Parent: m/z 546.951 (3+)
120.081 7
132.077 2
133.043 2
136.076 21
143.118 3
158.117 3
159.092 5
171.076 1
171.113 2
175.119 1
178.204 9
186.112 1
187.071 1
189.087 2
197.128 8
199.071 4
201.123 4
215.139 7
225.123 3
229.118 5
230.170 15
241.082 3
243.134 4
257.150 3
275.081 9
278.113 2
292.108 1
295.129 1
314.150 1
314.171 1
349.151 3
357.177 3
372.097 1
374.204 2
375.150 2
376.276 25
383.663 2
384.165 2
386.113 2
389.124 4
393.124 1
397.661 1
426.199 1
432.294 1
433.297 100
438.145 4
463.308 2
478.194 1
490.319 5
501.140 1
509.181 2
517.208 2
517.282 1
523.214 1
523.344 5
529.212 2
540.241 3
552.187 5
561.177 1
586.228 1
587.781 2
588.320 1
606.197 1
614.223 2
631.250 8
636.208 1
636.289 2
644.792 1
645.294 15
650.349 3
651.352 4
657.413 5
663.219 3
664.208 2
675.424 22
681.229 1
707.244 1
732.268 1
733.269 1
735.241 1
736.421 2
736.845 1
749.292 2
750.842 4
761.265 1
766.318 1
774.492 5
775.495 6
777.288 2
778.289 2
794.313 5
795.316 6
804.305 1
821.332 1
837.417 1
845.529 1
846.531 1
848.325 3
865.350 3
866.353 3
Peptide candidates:
1. LENC[Carbamidomethyl]NYAVELGK[TMT6plex], probability 0.70
2. IENC[Carbamidomethyl]NYAVELGK[TMT6plex], probability 0.30
The I/L forms fit the peaks equally well.
Observed mass: 1637.831 Da
Matched peaks under the best match:
376.276	y1
433.297	y2
675.424	y4
774.492	y5
845.529	y6
243.134	b2
357.177	b3
517.208	b4
631.250	b5
794.313	b6
865.350	b7
657.413	y4-18
225.123	b2-18
614.223	b5-17
777.288	b6-17
848.325	b7-17
215.139	a2
766.318	a6
143.118	internal AV-28
171.113	internal AV
201.123	internal VE-28
229.118	internal VE
275.081	internal NC[Carbamidomethyl]
278.113	internal NY
349.151	internal NYA
389.124	internal NC[Carbamidomethyl]N
438.145	internal C[Carbamidomethyl]NY
509.181	internal C[Carbamidomethyl]NYA
552.187	internal NC[Carbamidomethyl]NY
133.043	immonium C(cam)
136.076	immonium Y
230.170	whole tag
866.353	b7 iso1

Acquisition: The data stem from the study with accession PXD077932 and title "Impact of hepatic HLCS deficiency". This sample is of Mus musculus origin. Sample conditions: run type: fraction series; material: liver; genotype: Hlcs floxed; time: 24 h fasted; tmt mix: eGFP-injected control and iCre-injected Hlcs liver knockout; fraction: 20. Digestion of the proteins employed trypsin. The peptide ions were fragmented by HCD; the mass spectrometer was Orbitrap Fusion Lumos.